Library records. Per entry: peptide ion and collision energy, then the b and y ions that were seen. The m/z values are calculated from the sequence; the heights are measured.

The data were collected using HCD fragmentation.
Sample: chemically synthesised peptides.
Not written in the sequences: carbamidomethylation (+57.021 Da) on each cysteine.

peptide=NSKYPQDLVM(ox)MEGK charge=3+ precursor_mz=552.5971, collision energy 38
147.113 999 y1
202.082 153 b2
204.134 573 y2
330.177 130 b3
333.177 384 y3
464.217 559 y4
493.241 600 b4
582.275 110 y10(2+)
611.253 696 y5
710.321 518 y6
771.371 119 y13(2+)
823.405 138 y7
833.379 229 b7
938.432 193 y8
1163.543 96 y10

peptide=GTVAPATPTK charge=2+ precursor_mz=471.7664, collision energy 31
147.113 32 y1
159.076 72 b2
248.160 10 y2
258.145 160 b3
307.679 381 y6(2+)
329.182 78 b4
343.198 30 y7(2+)
345.213 293 y3
446.261 69 y4
517.298 46 y5
614.351 999 y6
685.388 420 y7
784.456 143 y8

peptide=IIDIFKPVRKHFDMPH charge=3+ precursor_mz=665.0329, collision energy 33
156.077 999 y1
227.175 42 b2
253.130 178 y2
342.202 105 b3
384.170 28 y3
632.324 80 y10(2+)
646.265 17 y5
696.372 45 y11(2+)
769.906 64 y12(2+)
826.448 29 y13(2+)
883.962 127 y14(2+)
919.511 33 b15(2+)
940.504 36 y15(2+)
1263.641 31 y10

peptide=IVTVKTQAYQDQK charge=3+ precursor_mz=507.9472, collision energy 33
147.113 227 y1
213.160 462 b2
275.171 432 y2
390.198 189 y3
518.257 195 y4
555.283 897 y9(2+)
604.817 155 y10(2+)
655.341 923 y11(2+)
681.320 267 y5
704.875 406 y12(2+)
752.357 371 y6
880.416 253 y7
981.464 999 y8
1109.559 480 y9

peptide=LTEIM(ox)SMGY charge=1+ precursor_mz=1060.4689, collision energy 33
182.081 47 y1
215.139 278 b2
239.103 108 y2
344.182 999 b3
370.143 139 y3
457.175 80 y4
457.266 400 b4
604.211 183 y5
604.301 135 b5
717.295 63 y6
822.374 70 b7

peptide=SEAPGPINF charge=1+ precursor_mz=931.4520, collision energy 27
166.086 1 y1
217.082 8 b2
280.129 26 y2
288.119 13 b3
385.172 8 b4
393.213 2 y3
442.193 9 b5
490.266 105 y4
539.246 5 b6
547.287 31 y5
644.340 999 y6
652.330 59 b7
715.377 154 y7
766.373 21 b8
844.420 1 y8

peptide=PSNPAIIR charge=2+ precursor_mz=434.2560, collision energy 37
175.119 839 y1
185.092 296 b2
288.203 152 y2
401.287 102 y3
472.324 265 y4
569.377 999 y5
683.420 320 y6
770.452 694 y7

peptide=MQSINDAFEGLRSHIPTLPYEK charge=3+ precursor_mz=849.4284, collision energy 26
147.113 40 y1
260.106 296 b2
276.155 26 y2
347.138 121 b3
536.271 138 y4
649.356 42 y5
670.870 52 y11(2+)
755.922 34 y13(2+)
793.873 58 b14(2+)
820.444 25 y14(2+)
847.456 276 y7
850.415 120 b15(2+)
893.978 55 y15(2+)
929.497 154 y16(2+)
987.010 107 y17(2+)
1006.007 35 b18(2+)
1044.031 418 y18(2+)
1100.573 181 y19(2+)
1136.065 65 b20(2+)
1144.089 999 y20(2+)

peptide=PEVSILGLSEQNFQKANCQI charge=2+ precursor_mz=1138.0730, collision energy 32
227.103 999 b2
326.171 705 b3
413.203 697 b4
420.191 97 y3
526.287 153 b5
534.234 78 y4
639.371 93 b6
690.322 116 y11(2+)
733.366 434 y6
861.425 115 y7
1008.493 235 y8
1008.496 235 b18(2+)
1466.669 95 y12
1636.775 131 y14

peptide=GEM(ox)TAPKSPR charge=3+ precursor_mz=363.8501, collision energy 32
136.589 4 y2(2+)
175.119 102 y1
180.106 17 y3(2+)
187.071 180 b2
244.153 29 y4(2+)
272.172 172 y2
292.679 789 y5(2+)
328.198 259 y6(2+)
334.107 19 b3
359.204 455 y3
378.722 115 y7(2+)
452.239 172 y8(2+)
487.299 256 y4
584.352 999 y5
655.389 232 y6
756.436 87 y7

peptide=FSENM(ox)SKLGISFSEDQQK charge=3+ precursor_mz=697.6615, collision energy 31
147.113 272 y1
235.108 414 b2
275.171 128 y2
403.230 138 y3
441.204 81 y7(2+)
478.193 24 b4
484.720 34 y8(2+)
518.257 278 y4
605.792 24 b11(2+)
625.229 26 b5
647.299 287 y5
690.362 33 y12(2+)
733.878 112 y13(2+)
734.332 999 y6
807.396 107 y14(2+)
840.356 91 b7
864.417 259 y15(2+)
881.400 536 y7
928.938 161 y16(2+)
953.440 33 b8
968.432 983 y8
972.454 245 y17(2+)
1010.461 242 b9
1081.516 189 y9
1123.545 61 b10
1138.537 317 y10
1251.622 159 y11